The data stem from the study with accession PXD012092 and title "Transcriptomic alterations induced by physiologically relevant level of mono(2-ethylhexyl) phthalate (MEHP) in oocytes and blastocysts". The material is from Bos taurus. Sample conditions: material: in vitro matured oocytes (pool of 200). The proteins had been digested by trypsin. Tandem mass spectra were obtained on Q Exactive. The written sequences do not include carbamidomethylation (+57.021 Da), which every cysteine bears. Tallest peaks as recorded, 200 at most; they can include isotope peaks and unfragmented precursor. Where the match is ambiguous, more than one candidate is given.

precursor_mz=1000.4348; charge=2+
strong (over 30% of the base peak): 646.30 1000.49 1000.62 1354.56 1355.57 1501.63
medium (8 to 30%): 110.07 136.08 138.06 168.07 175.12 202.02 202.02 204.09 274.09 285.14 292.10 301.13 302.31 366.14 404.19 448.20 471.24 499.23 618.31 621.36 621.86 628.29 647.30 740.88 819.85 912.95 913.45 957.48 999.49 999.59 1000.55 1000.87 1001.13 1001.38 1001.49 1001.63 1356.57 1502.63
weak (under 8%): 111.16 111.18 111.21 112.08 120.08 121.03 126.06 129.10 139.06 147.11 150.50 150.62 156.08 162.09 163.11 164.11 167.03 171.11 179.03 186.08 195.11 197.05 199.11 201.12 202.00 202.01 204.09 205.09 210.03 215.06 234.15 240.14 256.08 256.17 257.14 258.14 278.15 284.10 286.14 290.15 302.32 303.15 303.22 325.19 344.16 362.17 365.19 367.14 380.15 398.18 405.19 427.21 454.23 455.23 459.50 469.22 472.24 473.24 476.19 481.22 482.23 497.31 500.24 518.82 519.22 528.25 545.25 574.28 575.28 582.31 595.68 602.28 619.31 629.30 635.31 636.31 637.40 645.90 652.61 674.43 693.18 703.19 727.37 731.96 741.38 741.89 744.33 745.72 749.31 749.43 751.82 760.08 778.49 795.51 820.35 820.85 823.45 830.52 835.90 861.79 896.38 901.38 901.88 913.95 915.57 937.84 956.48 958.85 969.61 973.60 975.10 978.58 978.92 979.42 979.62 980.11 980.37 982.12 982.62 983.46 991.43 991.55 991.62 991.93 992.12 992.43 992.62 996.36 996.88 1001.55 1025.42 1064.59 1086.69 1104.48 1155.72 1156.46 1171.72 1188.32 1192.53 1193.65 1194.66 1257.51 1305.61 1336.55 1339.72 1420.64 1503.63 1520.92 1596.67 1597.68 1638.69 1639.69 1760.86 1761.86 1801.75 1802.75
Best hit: TPYHFPTMEFTEN[+0.9840]NDR, very strong, 99%
PTMs: deamidation on N13
Precursor error: +6.6 ppm
Matched intensity: 40%
Bonds covered: 13 of 15
From protein: Clusterin (CLU, P17697)
Species: Bos taurus
Order not shown by the fragments: T1-P2, T11-E12
Fragment ions:
110.07,imm. H
120.08,imm. F
136.08,imm. Y
171.11,a2
175.12,y1
199.11,b2
257.14,internal-HF-CO
258.14,internal-HF-CO isotope
285.14,internal-HF
286.14,internal-HF isotope
290.15,y2
301.13,internal-YH
344.16,b3-H2O
362.17,b3
398.18,internal-PYH
404.19,y3
405.19,y3 isotope
448.20,internal-YHF
471.24,a4
472.24,a4 isotope
473.24,a4 2nd isotope
481.22,b4-H2O
499.23,b4
500.24,b4 isotope
519.22,y4
545.25,internal-PYHF
618.31,a5
619.31,a5 isotope
628.29,b5-H2O
629.30,b5-H2O isotope
646.30,b5
647.30,b5 isotope
749.31,y6
819.85,y13^2+
820.35,y13^2+ isotope
820.85,y13^2+ 2nd isotope
896.38,y7
901.38,y14^2+
901.88,y14^2+ isotope
991.43,precursor-H2O^2+
991.93,precursor-NH3^2+
992.43,precursor-NH3^2+ isotope
1025.42,y8
1104.48,b9
1156.46,y9
1257.51,y10
1336.55,y11-H2O
1354.56,y11
1355.57,y11 isotope
1356.57,y11 2nd isotope
1501.63,y12
1502.63,y12 isotope
1503.63,y12 2nd isotope
1596.67,b13
1597.68,b13 isotope
1638.69,y13
1639.69,y13 isotope
1801.75,y14
1802.75,y14 isotope